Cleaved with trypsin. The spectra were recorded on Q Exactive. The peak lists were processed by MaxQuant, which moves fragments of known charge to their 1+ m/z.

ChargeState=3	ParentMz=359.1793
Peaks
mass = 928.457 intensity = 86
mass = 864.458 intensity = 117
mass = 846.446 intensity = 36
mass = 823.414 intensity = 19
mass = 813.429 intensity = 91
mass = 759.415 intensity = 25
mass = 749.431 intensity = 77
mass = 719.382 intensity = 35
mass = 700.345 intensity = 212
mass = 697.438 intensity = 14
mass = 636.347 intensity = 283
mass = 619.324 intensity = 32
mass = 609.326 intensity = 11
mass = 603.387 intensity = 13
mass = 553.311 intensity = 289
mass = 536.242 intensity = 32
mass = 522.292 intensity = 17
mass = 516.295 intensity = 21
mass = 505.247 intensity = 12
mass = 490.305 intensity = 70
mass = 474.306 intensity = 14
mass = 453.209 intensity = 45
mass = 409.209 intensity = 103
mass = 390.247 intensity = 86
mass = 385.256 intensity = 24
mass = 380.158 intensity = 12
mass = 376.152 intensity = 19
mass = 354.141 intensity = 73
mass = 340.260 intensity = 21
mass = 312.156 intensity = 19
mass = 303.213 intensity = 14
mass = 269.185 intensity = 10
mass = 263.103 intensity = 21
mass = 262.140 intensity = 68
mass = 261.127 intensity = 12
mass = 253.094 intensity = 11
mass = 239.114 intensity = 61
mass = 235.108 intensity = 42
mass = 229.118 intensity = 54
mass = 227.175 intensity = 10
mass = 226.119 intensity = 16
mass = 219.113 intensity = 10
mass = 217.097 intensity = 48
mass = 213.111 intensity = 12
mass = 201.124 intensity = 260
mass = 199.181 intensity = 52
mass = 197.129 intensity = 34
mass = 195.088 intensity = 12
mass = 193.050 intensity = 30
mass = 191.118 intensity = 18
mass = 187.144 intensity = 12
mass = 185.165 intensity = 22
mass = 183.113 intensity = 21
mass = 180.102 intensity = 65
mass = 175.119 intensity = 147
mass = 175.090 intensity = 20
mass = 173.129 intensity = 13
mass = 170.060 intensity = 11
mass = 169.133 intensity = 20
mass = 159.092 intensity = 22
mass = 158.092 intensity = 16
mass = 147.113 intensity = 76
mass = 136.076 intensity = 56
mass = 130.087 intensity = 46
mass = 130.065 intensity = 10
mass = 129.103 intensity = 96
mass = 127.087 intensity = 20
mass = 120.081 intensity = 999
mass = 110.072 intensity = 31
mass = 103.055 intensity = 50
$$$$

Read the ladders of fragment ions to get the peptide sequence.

The precursor ion (m/z 359.1793, charge 3+) has a neutral mass of 1074.516 Da.

The y ions, taken from the C-terminus, build up from water plus a proton (19.018):
y1 175.119: +156.101 = R
y2 303.213: +128.094 = K
y3 390.247: +87.034 = S
y4 553.311: +163.064 = Y
y5 700.345: +147.034 = M(+15.99)
y6 813.429: +113.084 = L/I
y7 928.457: +115.028 = D
From the end of the y ladder to the whole peptide (MH+): 147.07 = F

The peptide that matches is FDLM(+15.99)YSKR, with a calculated mass of 1074.517 Da. These steps cannot tell L from I.

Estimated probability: 0.99
Labelled peaks:
- immonium F, 120.08
- y4, 553.31
- y5-CH4SO, 636.35
- int DL-CO, 201.12
- y5, 700.35
- y1, 175.12
- y7-CH4SO, 864.46
- y6, 813.43
- y3, 390.25
- y7, 928.46
- y6-CH4SO, 749.43
- immonium Y, 136.08
- int DL, 229.12
- a2, 235.11
- b2, 263.10
- int DLM(+15.99), 376.15
- y1-NH3, 158.09
- y2, 303.21
- int LM(+15.99), 261.13